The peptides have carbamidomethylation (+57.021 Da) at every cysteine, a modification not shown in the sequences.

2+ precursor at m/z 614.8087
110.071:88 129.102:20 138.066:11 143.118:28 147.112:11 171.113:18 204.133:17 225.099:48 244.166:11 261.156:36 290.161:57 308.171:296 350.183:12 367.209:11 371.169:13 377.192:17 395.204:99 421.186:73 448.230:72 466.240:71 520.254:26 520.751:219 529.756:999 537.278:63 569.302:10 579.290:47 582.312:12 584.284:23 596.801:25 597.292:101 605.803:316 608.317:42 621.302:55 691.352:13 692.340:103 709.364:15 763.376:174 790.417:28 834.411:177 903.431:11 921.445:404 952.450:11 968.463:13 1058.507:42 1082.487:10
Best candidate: AVHSAAATVCGGK
ID confidence: confident, 99%
Modifications: only the fixed ones | Chemical formula: C50H85N17O17S | Theoretical neutral mass: 1227.6030 Da | Mass error: -0.1 ppm | Backbone bonds with an ion: 12 of 12 | Precursor neutral mass: 1227.603 Da
Fragment ions:
  110.071 immonium H
  129.102 y1-H2O
  143.118 a2
  147.112 y1
  171.113 b2
  204.133 y2
  225.099 internal-HS
  261.156 y3
  290.161 b3-H2O
  308.171 b3
  367.209 a4
  377.192 b4-H2O
  395.204 b4
  421.186 y4
  448.230 b5-H2O
  466.240 b5
  520.254 y5
  520.751 y11-H2O^2
  529.756 y11^2
  537.278 b6
  579.290 y12^2
  605.803 precursor-H2O^2
  608.317 b7
  621.302 y6
  691.352 b8-H2O
  692.340 y7
  709.364 b8
  763.376 y8
  790.417 b9-H2O
  834.411 y9
  903.431 y10-H2O
  921.445 y10
  968.463 b10
  1058.507 y11

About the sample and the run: The sample: run type: standard. MS/MS fragmentation: HCD. Source: synthetic peptides.